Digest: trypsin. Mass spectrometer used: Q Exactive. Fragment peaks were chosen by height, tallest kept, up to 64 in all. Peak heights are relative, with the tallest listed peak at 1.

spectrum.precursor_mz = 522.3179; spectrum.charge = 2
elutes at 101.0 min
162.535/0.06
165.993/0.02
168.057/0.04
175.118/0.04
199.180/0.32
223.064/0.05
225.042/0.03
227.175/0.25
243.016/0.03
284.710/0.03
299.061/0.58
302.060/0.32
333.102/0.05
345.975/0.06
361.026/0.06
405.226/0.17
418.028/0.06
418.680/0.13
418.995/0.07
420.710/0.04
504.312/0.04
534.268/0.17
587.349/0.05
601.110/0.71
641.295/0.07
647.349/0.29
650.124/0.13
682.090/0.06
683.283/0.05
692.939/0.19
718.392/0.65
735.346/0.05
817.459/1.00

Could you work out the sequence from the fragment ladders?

From precursor m/z 522.3179 and charge 2+, the neutral mass comes to 1042.621 Da.

The y series is read from the C-terminus and starts from water plus a proton (19.018):
y1 175.118: +156.100 = R
y3 405.226: +230.108 = a gap that fits E + T, or M + V (order open)
y4 534.268: +129.042 = E
y5 647.349: +113.081 = L/I
y6 718.392: +71.043 = A
y7 817.459: +99.067 = V
MH+ exceeds the last y ion by 226.17, corresponding to maybe L/I + L/I

Together the steps give (226.17 Da)VALE(230.108 Da)R, with each open stretch written as its mass. Read L as L or I.

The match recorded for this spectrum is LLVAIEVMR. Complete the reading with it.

226.17 Da is LL, whose residues add up to 226.168.
230.108 Da is VM, whose residues add up to 230.109.
Calculated mass 1042.621 Da; observed 1042.621 Da.

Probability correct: 99%
Peak assignments: {"817.459": "y7", "718.392": "y6", "199.180": "a2", "647.349": "y5", "227.175": "b2", "405.226": "y3", "534.268": "y4", "175.118": "y1"}